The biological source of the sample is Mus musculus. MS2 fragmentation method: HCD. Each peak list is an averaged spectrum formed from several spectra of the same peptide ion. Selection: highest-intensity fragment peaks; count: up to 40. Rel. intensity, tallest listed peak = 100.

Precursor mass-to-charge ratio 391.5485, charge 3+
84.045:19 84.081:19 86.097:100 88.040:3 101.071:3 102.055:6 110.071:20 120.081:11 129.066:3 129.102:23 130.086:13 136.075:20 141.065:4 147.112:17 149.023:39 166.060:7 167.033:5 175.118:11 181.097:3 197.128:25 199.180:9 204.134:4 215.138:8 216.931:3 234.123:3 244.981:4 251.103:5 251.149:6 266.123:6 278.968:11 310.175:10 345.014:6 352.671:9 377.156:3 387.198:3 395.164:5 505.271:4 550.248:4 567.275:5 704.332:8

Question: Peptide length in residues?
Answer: Peptide length = 9 residues.

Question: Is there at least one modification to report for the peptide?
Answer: No.

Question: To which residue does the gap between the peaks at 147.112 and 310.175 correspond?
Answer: That is a gap of 163.063, so it matches tyrosine (Y) (residue mass 163.063).

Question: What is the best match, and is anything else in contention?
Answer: ELIIHQEYK
Confidence: 0.99

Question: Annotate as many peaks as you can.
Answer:
y1 +K 147.11
y2 +Y 310.18
y4 +QE 567.28
y5 +H 704.33
y5++ 352.67
y1-H2O 129.10
y1-NH3 130.09
y4-NH3 550.25
a1 102.06
a2 215.14
internal-IH 251.15
internal-HQ 266.12
internal-HQE-H2O 377.16
internal-HQE 395.16
Imm-E-H2O 84.05
Imm-K-NH3 84.08
Imm-L/I 86.10
Imm-Q 101.07
Imm-H 110.07
Imm-Y 136.08

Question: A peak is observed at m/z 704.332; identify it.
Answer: m/z 704.332, ion y5, the last 5 residues (HQEYK), charge 1+.